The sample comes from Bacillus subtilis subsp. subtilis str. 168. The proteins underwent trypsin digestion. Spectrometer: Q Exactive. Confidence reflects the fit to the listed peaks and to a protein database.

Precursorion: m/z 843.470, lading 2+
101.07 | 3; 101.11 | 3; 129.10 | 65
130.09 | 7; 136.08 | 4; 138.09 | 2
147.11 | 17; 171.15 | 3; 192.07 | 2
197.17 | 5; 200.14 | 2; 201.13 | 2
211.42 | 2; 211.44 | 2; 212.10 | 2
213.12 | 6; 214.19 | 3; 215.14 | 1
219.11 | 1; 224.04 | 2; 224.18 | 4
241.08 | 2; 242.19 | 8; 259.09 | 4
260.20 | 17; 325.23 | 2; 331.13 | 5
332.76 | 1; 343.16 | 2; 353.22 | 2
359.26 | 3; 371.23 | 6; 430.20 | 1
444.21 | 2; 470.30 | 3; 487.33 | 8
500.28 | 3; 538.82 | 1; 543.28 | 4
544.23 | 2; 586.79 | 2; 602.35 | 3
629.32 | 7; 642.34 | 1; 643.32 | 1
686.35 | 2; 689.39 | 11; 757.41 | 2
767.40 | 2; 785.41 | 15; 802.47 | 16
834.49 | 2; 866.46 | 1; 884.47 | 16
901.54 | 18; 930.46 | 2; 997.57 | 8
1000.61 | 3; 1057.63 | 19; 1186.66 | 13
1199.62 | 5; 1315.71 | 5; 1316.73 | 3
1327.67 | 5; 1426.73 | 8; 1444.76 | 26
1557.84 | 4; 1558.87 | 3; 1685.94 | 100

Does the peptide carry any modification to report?
No.

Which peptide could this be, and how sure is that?
KIEEEGVVLSDQVLK
Certainty: almost certain

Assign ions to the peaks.
imm Q = 101.07; a1 = 101.11; y1-H2O = 129.10; y1-NH3 = 130.09; y1 = 147.11; internal LS = 201.13; a2 = 214.19; b2-H2O = 224.18; internal EE-H2O = 241.08; b2 = 242.19; internal EE = 259.09; y2 = 260.20; internal SDQ = 331.13; internal DQV = 343.16; b3-H2O = 353.22; y3 = 359.26; b3 = 371.23; internal SDQV = 430.20; internal LSDQ = 444.21; y4-NH3 = 470.30; y4 = 487.33; b4 = 500.28; y5 = 602.35; b5 = 629.32; b6 = 686.35; y6 = 689.39; b7-H2O = 767.40; b7 = 785.41; y7 = 802.47; b8-H2O = 866.46; b8 = 884.47; y8 = 901.54; b9 = 997.57; y9 = 1000.61; y10 = 1057.63; y11 = 1186.66; b11 = 1199.62; y12 = 1315.71; b12 = 1327.67; b13 = 1426.73; y13 = 1444.76; y14 = 1557.84; p = 1685.94

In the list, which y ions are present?
y1, y2, y3, y4, y5, y6, y7, y8, y9, y10, y11, y12, y13 and y14.

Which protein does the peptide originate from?
Xanthine phosphoribosyltransferase (xpt, P42085), residues 7 to 21.

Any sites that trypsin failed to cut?
1 missed: after K1.